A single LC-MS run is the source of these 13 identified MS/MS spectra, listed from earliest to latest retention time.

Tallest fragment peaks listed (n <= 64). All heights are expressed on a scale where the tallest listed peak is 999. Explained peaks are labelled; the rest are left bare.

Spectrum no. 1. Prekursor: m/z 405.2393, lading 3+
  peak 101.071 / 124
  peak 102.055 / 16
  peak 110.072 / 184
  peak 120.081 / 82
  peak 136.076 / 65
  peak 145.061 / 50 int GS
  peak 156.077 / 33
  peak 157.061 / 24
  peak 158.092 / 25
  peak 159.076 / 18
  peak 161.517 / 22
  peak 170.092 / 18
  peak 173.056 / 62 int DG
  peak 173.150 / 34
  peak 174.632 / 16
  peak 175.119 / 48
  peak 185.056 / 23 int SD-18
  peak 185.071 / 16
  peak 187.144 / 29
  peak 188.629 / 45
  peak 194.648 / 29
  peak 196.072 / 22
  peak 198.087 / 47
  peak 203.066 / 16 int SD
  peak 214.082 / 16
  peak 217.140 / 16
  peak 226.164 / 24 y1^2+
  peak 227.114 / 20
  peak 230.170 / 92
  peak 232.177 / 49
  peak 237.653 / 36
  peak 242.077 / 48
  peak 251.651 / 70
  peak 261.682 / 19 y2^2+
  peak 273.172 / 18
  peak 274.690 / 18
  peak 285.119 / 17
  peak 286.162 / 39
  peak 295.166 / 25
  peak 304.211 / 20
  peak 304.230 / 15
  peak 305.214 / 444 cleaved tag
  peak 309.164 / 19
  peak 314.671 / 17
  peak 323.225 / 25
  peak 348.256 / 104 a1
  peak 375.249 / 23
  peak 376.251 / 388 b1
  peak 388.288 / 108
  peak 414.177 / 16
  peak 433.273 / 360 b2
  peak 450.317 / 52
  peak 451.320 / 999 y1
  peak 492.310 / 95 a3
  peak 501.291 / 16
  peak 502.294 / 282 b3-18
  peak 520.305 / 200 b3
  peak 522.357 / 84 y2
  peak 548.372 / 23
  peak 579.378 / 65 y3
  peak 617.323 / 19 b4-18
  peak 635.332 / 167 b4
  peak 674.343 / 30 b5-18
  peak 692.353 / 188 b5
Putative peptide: (tmtpro)-AGSDGAK(tmtpro)
Confidence: 0.95

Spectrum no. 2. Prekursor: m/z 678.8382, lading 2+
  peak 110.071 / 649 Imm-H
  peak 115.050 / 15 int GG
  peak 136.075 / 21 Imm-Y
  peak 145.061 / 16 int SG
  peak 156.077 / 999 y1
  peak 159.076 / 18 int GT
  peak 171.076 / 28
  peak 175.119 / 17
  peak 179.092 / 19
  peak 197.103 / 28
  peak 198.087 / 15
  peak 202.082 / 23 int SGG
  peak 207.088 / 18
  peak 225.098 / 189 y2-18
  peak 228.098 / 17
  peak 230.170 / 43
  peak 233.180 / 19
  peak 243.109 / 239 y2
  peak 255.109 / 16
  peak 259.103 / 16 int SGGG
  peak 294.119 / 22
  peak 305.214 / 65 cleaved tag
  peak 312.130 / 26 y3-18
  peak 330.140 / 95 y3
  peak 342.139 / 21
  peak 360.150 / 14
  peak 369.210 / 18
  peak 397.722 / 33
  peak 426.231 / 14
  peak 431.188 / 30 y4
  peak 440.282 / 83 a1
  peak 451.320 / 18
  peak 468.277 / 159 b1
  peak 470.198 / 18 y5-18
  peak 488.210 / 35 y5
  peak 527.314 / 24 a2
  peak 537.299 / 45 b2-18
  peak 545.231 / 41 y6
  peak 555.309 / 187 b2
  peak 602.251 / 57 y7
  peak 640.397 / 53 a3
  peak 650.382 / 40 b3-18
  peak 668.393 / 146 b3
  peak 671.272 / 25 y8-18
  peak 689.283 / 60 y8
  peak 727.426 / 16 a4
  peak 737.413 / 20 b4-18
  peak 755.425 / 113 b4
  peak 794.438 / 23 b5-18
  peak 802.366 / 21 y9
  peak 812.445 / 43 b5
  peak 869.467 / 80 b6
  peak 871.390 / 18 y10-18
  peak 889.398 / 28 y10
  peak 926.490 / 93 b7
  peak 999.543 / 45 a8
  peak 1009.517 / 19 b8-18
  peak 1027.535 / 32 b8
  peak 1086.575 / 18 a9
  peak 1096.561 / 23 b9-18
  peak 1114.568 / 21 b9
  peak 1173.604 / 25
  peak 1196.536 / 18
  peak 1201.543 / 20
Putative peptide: (tmtpro)-YSLSGGGTSSH
Confidence: 0.99

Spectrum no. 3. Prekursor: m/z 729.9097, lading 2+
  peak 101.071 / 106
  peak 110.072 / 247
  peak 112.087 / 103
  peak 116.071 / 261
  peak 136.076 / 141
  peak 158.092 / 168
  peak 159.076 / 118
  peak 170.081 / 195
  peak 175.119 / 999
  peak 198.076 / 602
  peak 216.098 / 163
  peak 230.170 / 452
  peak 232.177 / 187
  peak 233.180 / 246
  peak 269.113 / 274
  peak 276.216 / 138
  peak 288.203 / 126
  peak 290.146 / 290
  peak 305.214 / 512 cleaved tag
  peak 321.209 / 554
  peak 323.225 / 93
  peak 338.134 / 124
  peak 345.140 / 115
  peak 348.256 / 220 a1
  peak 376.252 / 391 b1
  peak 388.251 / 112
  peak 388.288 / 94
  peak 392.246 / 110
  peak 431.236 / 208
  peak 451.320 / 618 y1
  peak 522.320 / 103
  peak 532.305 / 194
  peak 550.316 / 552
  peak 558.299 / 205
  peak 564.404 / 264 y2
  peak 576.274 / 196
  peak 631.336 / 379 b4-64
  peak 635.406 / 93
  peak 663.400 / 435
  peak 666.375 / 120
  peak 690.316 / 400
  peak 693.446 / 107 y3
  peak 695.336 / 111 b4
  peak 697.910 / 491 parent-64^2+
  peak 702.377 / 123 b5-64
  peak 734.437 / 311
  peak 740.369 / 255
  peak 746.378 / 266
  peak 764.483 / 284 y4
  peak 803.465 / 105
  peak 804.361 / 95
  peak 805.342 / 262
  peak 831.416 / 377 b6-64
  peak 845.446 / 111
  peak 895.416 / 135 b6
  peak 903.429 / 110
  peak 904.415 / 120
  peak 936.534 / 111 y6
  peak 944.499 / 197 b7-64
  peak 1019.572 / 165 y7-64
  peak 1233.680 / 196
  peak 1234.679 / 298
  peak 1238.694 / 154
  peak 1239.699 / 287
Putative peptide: (tmtpro)-AM(ox)GDAEIK(tmtpro)
Confidence: 0.90

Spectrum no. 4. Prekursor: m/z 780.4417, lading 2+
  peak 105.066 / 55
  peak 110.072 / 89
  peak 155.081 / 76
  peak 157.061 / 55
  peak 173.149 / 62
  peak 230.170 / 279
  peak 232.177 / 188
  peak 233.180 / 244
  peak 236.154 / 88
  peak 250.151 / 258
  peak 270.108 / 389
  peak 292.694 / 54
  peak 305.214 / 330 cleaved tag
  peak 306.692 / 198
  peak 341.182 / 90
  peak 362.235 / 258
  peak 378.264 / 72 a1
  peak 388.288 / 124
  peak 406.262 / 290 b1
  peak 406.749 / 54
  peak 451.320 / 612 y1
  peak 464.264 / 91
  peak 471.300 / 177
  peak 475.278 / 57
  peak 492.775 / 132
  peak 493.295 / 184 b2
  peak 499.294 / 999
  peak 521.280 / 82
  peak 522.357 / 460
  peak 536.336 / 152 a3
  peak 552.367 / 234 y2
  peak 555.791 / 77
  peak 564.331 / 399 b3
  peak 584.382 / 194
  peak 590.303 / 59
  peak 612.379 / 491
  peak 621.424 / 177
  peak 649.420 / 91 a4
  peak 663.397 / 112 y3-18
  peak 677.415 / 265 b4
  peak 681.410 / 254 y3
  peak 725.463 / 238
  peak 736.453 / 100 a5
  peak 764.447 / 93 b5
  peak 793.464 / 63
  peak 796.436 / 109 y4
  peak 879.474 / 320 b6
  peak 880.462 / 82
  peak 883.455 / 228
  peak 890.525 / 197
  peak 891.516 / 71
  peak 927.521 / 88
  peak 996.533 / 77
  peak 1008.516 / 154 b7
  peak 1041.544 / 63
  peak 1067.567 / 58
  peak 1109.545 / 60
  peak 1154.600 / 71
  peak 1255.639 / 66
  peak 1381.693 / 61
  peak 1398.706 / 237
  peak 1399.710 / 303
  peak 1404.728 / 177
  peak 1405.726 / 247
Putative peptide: (tmtpro)-TSALSDETK(tmtpro)
Confidence: 0.99

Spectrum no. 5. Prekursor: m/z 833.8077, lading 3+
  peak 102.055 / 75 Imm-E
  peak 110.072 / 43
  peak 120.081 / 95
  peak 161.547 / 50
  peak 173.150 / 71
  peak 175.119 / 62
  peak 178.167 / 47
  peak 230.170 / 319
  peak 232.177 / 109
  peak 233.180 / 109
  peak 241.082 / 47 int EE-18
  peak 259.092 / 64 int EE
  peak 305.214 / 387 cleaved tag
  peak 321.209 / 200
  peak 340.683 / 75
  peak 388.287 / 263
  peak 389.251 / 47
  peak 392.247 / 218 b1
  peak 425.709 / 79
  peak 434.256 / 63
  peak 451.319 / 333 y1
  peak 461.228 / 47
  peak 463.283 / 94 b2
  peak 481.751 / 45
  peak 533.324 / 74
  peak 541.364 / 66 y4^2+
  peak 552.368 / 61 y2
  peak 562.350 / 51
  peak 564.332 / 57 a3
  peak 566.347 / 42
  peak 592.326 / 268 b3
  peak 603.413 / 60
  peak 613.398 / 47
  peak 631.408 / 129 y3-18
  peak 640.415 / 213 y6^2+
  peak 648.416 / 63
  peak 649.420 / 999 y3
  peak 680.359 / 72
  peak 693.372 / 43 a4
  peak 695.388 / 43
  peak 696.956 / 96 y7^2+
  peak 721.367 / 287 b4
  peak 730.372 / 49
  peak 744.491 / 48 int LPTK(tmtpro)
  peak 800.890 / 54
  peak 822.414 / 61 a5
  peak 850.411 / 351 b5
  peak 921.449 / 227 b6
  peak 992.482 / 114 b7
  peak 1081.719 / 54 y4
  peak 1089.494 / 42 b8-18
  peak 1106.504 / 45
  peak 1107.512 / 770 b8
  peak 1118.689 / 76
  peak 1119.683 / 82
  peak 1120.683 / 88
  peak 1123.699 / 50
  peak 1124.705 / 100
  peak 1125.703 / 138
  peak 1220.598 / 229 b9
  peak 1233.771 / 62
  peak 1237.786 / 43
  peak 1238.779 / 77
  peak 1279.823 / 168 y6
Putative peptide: (tmtpro)-SAEEEAADLPTK(tmtpro)PTK(tmtpro)
Confidence: 0.99

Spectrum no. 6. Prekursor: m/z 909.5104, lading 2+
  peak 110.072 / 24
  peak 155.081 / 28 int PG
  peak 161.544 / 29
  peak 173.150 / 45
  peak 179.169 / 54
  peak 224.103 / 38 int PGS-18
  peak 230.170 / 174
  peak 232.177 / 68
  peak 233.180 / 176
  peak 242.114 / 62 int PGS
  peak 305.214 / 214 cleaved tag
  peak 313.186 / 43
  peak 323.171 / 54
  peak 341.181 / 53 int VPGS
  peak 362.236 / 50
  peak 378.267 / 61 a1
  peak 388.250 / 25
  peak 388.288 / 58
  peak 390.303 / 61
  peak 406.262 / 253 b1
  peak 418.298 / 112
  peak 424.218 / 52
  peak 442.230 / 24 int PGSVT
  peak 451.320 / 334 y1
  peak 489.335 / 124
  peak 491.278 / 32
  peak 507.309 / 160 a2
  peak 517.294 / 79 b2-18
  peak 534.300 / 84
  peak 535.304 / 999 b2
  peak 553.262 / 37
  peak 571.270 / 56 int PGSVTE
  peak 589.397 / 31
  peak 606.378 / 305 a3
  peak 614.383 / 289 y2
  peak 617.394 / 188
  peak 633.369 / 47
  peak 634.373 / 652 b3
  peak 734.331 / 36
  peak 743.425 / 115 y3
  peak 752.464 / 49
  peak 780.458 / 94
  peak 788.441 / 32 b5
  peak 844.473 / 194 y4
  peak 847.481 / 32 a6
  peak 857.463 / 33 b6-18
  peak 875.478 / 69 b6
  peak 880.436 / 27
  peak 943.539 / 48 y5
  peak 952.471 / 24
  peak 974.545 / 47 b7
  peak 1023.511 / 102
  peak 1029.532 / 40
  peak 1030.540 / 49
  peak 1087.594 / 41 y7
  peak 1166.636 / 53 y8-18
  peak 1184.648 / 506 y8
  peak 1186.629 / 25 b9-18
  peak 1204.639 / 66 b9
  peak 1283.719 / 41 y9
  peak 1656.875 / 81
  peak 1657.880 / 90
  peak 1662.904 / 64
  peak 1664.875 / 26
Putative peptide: (tmtpro)-TEVPGSVTEYK(tmtpro)
Confidence: 0.99

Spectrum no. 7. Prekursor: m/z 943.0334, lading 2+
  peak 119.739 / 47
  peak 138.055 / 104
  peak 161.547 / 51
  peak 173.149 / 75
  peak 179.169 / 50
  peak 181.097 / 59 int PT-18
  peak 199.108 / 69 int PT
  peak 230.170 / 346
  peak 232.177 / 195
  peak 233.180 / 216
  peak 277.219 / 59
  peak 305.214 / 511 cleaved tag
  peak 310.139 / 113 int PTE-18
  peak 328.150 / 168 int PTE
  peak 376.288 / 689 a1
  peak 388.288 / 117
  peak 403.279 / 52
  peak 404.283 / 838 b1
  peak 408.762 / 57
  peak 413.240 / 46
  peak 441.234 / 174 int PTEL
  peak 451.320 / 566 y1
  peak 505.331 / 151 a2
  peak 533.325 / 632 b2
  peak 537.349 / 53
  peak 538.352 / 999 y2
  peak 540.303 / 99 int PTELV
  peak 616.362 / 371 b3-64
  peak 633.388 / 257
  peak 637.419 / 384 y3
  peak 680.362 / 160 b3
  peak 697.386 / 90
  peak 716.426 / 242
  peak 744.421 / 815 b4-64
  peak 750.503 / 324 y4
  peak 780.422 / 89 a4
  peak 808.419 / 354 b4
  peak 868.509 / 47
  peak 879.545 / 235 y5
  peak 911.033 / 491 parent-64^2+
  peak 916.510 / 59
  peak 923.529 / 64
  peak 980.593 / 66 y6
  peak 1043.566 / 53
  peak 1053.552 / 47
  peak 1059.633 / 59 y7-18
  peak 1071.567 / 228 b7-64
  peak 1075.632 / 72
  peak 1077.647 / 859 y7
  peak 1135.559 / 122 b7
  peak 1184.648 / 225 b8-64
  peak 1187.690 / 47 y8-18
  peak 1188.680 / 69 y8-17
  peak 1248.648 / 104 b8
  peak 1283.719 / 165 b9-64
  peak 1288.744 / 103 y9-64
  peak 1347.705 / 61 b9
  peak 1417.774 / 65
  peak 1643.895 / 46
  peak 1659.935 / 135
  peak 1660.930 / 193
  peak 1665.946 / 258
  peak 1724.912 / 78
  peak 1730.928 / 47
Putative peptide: (tmtpro)-VEM(ox)QPTELVSK(tmtpro)
Confidence: 0.99

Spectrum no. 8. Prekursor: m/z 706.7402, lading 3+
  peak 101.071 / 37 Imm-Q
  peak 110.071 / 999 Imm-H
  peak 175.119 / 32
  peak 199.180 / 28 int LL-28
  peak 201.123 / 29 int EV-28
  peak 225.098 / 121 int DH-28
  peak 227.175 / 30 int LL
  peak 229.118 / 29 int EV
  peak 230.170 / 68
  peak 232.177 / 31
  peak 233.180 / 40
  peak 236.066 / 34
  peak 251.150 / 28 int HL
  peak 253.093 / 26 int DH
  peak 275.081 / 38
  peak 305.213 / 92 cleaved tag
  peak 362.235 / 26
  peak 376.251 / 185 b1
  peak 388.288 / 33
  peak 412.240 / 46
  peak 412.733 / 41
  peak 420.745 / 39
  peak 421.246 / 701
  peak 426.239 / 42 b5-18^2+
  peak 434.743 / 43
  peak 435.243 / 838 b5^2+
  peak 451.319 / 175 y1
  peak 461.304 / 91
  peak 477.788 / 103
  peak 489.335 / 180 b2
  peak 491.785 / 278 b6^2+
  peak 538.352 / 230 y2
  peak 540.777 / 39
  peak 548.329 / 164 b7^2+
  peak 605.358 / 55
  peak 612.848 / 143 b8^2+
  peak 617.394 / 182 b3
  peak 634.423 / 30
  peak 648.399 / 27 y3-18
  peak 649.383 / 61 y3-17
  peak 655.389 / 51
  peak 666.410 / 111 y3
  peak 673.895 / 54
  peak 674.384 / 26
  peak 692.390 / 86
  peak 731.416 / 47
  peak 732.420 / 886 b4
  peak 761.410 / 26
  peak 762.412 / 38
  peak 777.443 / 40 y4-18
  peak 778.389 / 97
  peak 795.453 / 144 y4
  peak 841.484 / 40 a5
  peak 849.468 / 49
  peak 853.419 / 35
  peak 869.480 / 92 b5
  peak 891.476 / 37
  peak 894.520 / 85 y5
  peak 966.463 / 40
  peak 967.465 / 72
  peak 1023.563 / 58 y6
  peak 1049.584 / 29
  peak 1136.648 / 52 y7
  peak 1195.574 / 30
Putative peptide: (tmtpro)-AIQDHLLEVEQSK(tmtpro)
Confidence: 0.99

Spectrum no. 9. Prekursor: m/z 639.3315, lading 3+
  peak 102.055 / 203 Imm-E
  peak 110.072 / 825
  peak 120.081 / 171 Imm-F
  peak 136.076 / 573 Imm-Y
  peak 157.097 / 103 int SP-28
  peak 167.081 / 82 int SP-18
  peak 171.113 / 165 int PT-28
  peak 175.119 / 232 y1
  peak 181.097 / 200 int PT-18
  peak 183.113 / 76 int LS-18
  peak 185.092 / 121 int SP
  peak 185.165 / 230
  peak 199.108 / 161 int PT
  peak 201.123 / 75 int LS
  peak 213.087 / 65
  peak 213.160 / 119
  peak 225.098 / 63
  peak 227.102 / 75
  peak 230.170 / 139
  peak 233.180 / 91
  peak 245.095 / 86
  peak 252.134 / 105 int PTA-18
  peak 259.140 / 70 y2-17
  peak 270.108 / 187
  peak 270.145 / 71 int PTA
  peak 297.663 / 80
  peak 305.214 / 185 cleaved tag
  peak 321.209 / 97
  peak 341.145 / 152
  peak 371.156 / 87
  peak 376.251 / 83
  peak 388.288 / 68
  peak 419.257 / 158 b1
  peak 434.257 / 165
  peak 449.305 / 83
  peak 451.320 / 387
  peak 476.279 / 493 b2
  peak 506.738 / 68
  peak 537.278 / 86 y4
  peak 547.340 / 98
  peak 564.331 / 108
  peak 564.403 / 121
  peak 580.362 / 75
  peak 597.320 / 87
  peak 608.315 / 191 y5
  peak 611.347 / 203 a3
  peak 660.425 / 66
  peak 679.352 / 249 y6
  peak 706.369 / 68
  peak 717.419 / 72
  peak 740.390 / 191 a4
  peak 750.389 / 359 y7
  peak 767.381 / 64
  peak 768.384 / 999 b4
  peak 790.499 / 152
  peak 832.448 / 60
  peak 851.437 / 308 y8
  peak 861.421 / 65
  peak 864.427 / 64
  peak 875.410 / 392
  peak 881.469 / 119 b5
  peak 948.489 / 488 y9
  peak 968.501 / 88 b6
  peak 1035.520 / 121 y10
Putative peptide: (tmtpro)-NGYELSPTAAANFTR
Confidence: 0.99

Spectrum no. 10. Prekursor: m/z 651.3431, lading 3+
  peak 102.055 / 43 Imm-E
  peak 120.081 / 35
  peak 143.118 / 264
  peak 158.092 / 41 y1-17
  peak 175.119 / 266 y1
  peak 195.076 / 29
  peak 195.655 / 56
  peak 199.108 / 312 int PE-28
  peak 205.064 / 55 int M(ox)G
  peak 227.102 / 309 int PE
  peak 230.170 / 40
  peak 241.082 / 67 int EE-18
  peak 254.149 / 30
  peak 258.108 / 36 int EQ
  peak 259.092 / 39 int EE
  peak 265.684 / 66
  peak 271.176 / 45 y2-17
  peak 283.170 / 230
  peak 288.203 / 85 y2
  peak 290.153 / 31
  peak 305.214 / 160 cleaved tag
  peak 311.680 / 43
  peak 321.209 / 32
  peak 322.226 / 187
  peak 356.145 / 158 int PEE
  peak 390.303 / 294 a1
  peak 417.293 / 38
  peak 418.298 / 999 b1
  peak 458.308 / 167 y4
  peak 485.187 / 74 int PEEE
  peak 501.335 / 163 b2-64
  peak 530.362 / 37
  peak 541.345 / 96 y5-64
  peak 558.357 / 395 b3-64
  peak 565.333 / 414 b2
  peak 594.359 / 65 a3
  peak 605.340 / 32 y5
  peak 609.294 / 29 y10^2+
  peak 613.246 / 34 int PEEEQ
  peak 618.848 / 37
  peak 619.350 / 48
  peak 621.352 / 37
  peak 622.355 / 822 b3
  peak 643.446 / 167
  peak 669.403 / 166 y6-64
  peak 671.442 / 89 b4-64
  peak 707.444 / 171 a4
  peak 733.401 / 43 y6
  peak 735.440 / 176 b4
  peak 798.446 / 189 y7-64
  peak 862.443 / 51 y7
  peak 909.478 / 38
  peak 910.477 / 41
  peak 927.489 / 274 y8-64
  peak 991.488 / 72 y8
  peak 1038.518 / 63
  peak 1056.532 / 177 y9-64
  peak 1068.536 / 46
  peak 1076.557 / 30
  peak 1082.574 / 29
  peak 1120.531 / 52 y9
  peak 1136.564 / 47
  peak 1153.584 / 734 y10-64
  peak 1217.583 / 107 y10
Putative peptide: (tmtpro)-IM(ox)GIPEEEQM(ox)GLLR
Confidence: 0.99

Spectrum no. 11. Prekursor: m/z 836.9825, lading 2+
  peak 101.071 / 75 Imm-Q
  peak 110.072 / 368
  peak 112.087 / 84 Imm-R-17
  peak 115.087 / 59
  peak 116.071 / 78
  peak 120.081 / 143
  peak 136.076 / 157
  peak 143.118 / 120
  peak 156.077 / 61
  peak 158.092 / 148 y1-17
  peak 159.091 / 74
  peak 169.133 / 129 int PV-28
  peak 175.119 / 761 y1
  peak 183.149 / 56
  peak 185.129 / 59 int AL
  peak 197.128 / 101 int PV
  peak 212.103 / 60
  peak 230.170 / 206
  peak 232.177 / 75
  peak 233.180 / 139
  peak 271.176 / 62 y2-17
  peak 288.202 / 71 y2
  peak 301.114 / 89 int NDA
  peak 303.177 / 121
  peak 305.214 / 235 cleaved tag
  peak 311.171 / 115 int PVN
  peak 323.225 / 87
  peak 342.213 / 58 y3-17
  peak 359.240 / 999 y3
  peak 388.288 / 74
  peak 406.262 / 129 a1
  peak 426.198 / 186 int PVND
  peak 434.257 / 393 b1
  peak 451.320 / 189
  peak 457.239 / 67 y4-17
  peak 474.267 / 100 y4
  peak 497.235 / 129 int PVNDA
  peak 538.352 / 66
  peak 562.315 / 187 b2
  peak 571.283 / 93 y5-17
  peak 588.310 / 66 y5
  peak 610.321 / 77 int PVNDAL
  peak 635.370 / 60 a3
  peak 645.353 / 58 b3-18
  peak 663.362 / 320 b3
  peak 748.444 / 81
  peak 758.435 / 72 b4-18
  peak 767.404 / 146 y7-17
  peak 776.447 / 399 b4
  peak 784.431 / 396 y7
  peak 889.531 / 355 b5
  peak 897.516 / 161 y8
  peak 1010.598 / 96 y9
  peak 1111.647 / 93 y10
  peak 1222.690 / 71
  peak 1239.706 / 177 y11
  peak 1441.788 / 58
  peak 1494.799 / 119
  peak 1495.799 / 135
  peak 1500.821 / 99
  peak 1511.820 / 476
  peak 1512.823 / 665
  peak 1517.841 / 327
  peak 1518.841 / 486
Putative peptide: (tmtpro)-EQTLLPVNDALR
Confidence: 0.99

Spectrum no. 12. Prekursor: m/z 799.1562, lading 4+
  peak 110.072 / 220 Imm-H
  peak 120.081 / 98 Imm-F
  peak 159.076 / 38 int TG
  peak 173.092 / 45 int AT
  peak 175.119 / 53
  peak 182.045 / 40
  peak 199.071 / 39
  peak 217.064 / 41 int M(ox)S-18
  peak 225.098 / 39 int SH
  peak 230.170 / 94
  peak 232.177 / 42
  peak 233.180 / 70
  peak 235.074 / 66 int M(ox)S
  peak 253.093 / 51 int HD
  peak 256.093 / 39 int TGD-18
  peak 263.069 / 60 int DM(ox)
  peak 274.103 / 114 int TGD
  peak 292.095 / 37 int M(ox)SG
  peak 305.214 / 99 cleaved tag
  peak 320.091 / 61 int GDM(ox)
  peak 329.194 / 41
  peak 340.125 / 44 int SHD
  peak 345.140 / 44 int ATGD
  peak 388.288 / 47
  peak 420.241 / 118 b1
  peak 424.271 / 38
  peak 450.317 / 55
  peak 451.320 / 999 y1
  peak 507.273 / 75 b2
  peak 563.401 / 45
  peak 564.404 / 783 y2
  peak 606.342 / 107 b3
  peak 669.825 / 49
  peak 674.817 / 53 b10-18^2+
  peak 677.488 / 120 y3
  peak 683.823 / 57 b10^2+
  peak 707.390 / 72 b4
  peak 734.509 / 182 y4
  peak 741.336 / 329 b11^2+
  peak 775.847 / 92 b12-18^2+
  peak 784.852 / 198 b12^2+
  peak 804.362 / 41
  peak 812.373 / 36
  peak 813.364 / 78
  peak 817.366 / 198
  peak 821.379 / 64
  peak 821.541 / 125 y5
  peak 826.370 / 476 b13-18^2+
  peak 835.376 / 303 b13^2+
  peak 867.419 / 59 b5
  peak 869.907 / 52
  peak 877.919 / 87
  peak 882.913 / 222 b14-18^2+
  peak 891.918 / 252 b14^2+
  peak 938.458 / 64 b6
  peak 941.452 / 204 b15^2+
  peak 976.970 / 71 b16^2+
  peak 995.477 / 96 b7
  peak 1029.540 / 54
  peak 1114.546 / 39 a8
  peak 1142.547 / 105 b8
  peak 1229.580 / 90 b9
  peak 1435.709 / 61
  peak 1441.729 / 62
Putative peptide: (tmtpro)-DSVTC(cam)AGFSHDSTLVATGDM(ox)SGLLK(tmtpro)
Confidence: 0.99

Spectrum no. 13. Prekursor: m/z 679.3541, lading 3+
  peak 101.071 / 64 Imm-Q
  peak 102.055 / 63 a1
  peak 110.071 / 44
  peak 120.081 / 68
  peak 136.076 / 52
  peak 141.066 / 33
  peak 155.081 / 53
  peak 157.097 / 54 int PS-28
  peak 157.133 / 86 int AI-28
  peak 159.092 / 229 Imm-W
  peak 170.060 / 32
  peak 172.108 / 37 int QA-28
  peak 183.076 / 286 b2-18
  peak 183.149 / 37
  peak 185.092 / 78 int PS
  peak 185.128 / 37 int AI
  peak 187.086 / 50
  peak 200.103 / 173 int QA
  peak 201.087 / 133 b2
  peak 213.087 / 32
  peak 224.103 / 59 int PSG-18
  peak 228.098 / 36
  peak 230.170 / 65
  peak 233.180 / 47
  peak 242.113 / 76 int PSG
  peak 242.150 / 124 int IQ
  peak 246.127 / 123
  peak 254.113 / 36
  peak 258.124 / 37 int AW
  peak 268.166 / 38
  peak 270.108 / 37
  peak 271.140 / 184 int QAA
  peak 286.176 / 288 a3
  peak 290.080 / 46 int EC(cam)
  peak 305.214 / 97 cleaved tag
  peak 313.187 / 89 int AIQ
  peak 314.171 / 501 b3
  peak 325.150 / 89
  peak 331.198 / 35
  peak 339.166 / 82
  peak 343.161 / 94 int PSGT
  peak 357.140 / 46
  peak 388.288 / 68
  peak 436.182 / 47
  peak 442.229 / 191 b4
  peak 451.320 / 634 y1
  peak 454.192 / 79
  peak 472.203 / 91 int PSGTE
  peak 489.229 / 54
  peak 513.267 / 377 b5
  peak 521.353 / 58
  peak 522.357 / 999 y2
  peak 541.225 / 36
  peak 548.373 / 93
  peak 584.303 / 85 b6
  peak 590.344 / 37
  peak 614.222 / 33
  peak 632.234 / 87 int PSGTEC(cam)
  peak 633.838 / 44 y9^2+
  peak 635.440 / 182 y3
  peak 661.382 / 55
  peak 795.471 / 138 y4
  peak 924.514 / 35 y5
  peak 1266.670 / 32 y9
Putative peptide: (ac)-SAIQAAWPSGTEC(cam)IAK(tmtpro)
Confidence: 0.99

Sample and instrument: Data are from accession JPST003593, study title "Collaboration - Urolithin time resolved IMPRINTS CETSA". Sample source (organism): Homo sapiens. The sample: strain: HEK293; material: cells; fraction: 8. The protein sample was treated with trypsin for digestion. Fragmentation was carried out by HCD, with Q Exactive as the instrument.